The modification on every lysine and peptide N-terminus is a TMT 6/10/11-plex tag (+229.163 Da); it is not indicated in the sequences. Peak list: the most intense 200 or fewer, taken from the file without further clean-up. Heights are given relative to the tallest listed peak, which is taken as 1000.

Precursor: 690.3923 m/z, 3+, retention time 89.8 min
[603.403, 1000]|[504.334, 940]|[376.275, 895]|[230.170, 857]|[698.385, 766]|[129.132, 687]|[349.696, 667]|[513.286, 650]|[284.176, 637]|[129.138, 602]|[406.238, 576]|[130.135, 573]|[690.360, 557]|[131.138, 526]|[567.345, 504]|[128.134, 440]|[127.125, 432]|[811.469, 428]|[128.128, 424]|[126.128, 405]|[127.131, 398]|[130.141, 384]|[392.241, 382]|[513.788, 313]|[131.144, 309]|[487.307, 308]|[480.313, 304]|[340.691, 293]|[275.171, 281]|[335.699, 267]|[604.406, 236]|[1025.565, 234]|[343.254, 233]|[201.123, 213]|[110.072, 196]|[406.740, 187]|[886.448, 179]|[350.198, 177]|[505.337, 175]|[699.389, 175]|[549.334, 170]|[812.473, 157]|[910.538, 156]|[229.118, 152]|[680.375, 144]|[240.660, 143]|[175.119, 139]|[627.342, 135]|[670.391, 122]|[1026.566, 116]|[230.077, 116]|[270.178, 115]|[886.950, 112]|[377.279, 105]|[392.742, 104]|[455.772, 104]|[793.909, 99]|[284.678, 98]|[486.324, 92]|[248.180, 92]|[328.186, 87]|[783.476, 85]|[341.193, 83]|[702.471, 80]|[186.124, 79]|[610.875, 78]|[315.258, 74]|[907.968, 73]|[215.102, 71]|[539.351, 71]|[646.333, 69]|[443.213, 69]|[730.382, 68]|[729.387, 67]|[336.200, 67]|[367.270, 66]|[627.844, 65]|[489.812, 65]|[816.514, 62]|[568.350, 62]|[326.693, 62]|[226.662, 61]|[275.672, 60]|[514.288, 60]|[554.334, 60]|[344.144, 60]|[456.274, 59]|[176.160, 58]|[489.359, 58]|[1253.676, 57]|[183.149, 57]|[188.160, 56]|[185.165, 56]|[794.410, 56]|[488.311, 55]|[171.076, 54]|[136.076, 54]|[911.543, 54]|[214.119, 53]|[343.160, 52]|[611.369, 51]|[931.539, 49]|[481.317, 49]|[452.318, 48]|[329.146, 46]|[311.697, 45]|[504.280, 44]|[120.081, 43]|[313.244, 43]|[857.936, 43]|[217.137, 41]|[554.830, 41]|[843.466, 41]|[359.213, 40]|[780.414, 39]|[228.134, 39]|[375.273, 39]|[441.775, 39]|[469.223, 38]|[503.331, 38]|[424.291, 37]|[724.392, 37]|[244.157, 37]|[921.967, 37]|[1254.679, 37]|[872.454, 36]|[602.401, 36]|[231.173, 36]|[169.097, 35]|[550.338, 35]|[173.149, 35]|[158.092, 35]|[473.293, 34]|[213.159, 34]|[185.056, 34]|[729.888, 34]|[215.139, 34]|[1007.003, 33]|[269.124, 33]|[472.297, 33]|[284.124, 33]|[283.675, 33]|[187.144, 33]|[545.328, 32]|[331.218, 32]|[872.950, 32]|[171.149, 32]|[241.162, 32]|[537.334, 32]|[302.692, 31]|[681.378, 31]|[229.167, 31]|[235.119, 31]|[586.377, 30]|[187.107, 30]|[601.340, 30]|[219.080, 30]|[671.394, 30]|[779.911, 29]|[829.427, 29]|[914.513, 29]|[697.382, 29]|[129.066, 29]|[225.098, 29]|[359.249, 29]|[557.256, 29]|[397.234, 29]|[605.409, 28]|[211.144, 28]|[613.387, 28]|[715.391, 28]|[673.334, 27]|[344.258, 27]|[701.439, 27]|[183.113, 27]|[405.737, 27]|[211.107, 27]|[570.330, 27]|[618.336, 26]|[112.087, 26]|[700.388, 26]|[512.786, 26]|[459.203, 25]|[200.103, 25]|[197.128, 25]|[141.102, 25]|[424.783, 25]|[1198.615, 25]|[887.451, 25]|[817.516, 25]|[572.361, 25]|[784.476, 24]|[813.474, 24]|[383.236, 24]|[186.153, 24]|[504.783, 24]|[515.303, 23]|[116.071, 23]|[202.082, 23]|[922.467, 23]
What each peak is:
376.275	y1
504.334	y2
603.403	y3
702.471	y4
816.514	y5
931.539	y6
343.254	b1
480.313	b2
240.660	b2^2
567.345	b3
284.176	b3^2
698.385	b4
349.696	b4^2
811.469	b5
406.238	b5^2
910.538	b6
455.772	b6^2
1025.565	b7
513.286	b7^2
1253.676	b9
627.342	b9^2
359.249	y1-NH3
486.324	y2-H2O
487.307	y2-NH3
244.157	y2-NH3^2
586.377	y3-NH3
914.513	y6-NH3
549.334	b3-H2O
275.171	b3-H2O^2
680.375	b4-H2O
340.691	b4-H2O^2
397.234	b5-H2O^2
504.280	b7-H2O^2
618.336	b9-H2O^2
315.258	a1
452.318	a2
539.351	a3
670.391	a4
783.476	a5
185.165	internal-IV-CO
186.124	internal-NV-CO
187.107	internal-VD-CO
201.123	internal-DL-CO
202.082	internal-DN-CO
213.159	internal-IV
214.119	internal-NV
215.102	internal-VD
219.080	internal-SM
225.098	internal-HS
228.134	internal-VQ
229.118	internal-DL
230.077	internal-DN
328.186	internal-IVD
329.146	internal-DNV
343.160	internal-LDN
344.144	internal-DLD
443.213	internal-VDLD
469.223	internal-HSMI
110.072	imm(H)
230.170	cleaved tag
126.128	tag reporter
127.125	tag reporter
127.131	tag reporter
128.128	tag reporter
128.134	tag reporter
129.132	tag reporter
129.138	tag reporter
130.135	tag reporter
130.141	tag reporter
131.138	tag reporter
131.144	tag reporter
231.173	cleaved tag 13C
241.162	b2^2 13C
275.672	b3-H2O^2 13C
284.678	b3^2 13C
341.193	b4-H2O^2 13C
344.258	b1 13C
350.198	b4^2 13C
377.279	y1 13C
406.740	b5^2 13C
456.274	b6^2 13C
481.317	b2 13C
488.311	y2-NH3 13C
504.783	b7-H2O^2 13C
505.337	y2 13C
513.788	b7^2 13C
514.288	b7^2 13C2
550.338	b3-H2O 13C
568.350	b3 13C
604.406	y3 13C
605.409	y3 13C2
627.844	b9^2 13C
671.394	a4 13C
681.378	b4-H2O 13C
699.389	b4 13C
700.388	b4 13C2
784.476	a5 13C
812.473	b5 13C
813.474	b5 13C2
817.516	y5 13C
911.543	b6 13C
1026.566	b7 13C
1254.679	b9 13C
Matches: {"LHSMIVDLDNVVQK": "99%"}
Mods: only the fixed ones
Chemical formula: C86[13C]8H159N21[15N]2O26S
Theoretical neutral mass: 2068.1756 Da
Precursor error: -9.9 ppm
Share of listed intensity explained: 79%
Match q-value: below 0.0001
Neutral mass: 2068.155 Da
Order not shown by the fragments: none

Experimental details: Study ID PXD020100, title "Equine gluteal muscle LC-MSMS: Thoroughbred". Taxonomy: Equus caballus. The study asks which muscle proteins and pathways underlie susceptibility to recurrent exertional rhabdomyolysis in Thoroughbred racehorses. Gluteus medius biopsies from race-trained mares taken after exercise were compared between healthy controls and RER-susceptible horses (between episodes) by TMT-labelled quantitative proteomics; dantrolene-treated susceptible horses were studied by RNA-seq. The single deposited run is a merged TMT11 multiplex containing all samples. The sample: strain: Thoroughbred; material: gluteus medius muscle; mixed groups: 5 RER-susceptible and 5 control horses in one TMT11 multiplex. The digestion used trypsin. MS instrument: Q Exactive HF.